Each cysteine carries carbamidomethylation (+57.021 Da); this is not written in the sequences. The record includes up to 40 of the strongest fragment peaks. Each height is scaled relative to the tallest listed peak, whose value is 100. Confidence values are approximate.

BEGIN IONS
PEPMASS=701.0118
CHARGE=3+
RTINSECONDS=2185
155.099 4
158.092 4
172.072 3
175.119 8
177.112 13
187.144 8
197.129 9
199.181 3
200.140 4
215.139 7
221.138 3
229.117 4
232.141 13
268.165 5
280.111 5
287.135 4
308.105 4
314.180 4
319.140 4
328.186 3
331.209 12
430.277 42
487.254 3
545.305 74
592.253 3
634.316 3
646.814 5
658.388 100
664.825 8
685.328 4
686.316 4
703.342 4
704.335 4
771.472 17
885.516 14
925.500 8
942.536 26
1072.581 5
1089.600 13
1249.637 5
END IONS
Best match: ITANSFSMCFGNIIDVVGR
Estimated probability: 0.99
Close rivals: none
Chemical formula: C91H145N25O28S2
Share of listed intensity explained: 86%
Bonds covered: 14 of 18
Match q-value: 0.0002
Measured neutral mass: 2100.014 Da
Fragment matches: [(658.388, "y6"), (545.305, "y5"), (430.277, "y4"), (942.536, "y9"), (771.472, "y7"), (885.516, "y8"), (232.141, "y2"), (1089.600, "y10"), (331.209, "y3"), (197.129, "b2-18"), (175.119, "y1"), (187.144, "a2"), (215.139, "b2"), (1249.637, "y11"), (1072.581, "y10-17"), (280.111, "int CF-28"), (268.165, "b3-18"), (703.342, "b7-18"), (314.180, "y3-17"), (229.117, "int ID"), (319.140, "int FGN"), (158.092, "y1-17"), (308.105, "int CF"), (287.135, "int TAN"), (487.254, "b5"), (328.186, "int IDV"), (634.316, "b6"), (172.072, "int GN")]

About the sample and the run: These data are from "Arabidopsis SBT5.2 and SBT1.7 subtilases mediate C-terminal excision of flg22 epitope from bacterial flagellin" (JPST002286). Recorded for this sample: organism: Arabidopsis thaliana; strain: Columbia; material: native 2D gel piece of submerged culture medium; genotype: wild type; medium: B5 liquid medium with 1% sucrose; extract: in-gel Lys-C/trypsin digest. Proteolysis was carried out with trypsin. Instrument used: Q Exactive. Fragmentation used: HCD.